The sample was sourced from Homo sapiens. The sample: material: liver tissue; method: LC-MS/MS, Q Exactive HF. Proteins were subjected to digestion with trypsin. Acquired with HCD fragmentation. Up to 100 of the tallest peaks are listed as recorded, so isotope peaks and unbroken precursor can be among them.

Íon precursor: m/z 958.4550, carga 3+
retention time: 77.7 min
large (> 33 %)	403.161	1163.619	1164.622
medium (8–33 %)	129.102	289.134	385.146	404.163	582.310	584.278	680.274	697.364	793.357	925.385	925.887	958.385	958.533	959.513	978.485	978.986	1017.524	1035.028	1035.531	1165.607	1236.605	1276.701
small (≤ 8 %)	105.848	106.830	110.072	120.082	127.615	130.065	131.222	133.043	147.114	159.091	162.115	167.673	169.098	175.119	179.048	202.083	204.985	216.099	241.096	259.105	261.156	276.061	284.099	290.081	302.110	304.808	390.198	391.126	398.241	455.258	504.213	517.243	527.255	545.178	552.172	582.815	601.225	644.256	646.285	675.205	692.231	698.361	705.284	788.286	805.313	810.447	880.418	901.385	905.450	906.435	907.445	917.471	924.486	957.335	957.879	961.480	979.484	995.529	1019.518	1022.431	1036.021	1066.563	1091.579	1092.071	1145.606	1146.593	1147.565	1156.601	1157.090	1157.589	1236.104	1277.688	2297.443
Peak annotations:
  147.114 y1
  261.156 y2
  390.198 y3
  527.255 y4
  584.278 y5
  697.364 y6
  810.447 y7
  924.486 y8
  995.529 y9
  1066.563 y10
  1163.619 y11
  582.310 y11++
  1276.701 y12
  978.485 y17++
  1035.028 y18++
  1091.579 y19++
  1236.104 y21++
  302.110 b3
  403.161 b4
  692.231 b6
  805.313 b7
  129.102 y1-H2O
  1145.606 y11-H2O
  1146.593 y11-NH3
  1147.565 y20-NH3++
  284.099 b3-H2O
  385.146 b4-H2O
  545.178 b5-H2O
  675.205 b6-NH3
  788.286 b7-NH3
  169.098 internal-PA
  202.083 internal-SN
  216.099 internal-NT
  289.134 internal-C[Carbamidomethyl]K
  290.081 internal-C[Carbamidomethyl]E
  391.126 internal-TC[Carbamidomethyl]E
  398.241 internal-NILG
  404.163 internal-DC[Carbamidomethyl]K
  504.213 internal-TC[Carbamidomethyl]EL
  517.243 internal-DC[Carbamidomethyl]KI
  552.172 internal-FEDC[Carbamidomethyl]
  110.072 H immonium
  120.082 F immonium
  133.043 C(cam) immonium
  582.815 y11++ 13C
  698.361 y6 13C
  978.986 y17++ 13C
  979.484 y17++ 13C2
  1035.531 y18++ 13C
  1092.071 y19++ 13C
  1164.622 y11 13C
  1236.605 y21++ 13C
Proposed peptide: [Carbamyl]-GSNTC[Carbamidomethyl]ELIFEDC[Carbamidomethyl]KIPAANILGHENK (confidence 0.99)
Calculated mass: 2872.3484 Da; Mass error: -1.8 ppm; Protein match: Isovaleryl-CoA dehydrogenase, mitochondrial (IVD, P26440); Protein's organism: Homo sapiens